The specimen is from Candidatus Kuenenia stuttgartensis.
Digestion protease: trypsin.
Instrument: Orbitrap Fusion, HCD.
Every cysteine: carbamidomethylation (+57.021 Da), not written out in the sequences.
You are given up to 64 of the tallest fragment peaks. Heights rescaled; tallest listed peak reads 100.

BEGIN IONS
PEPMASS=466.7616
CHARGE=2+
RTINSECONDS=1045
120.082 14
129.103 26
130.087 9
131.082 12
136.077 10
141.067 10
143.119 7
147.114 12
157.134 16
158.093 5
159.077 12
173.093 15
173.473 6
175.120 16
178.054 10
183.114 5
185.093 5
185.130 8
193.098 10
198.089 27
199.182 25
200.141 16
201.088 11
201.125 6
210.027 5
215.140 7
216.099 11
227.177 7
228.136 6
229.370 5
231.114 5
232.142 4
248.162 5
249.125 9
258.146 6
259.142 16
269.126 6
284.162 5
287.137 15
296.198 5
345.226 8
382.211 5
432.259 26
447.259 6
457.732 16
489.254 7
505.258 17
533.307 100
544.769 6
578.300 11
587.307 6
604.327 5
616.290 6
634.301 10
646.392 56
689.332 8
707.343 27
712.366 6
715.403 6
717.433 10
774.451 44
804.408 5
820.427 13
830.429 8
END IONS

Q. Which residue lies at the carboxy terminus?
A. Arginine, written R.

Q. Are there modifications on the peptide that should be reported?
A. No.

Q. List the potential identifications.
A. GTGAITSLGR
Reliability: firm

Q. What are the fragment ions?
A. 131.08 a(2); 141.07 b(2)-H2O; 157.13 AI-CO internal; 158.09 y(1)-NH3; 159.08 b(2); 175.12 y(1); 183.11 SL-H2O internal; 185.13 AI internal; 198.09 b(3)-H2O; 201.13 SL internal; 215.14 IT internal; 216.10 b(3); 232.14 y(2); 258.15 SLG internal; 259.14 a(4); 269.13 b(4)-H2O; 287.14 b(4); 345.23 y(3); 382.21 b(5)-H2O; 432.26 y(4); 533.31 y(5); 646.39 y(6); 717.43 y(7); 774.45 y(8)

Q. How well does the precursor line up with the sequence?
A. Error -0.1 ppm vs. calculated m/z 466.7616.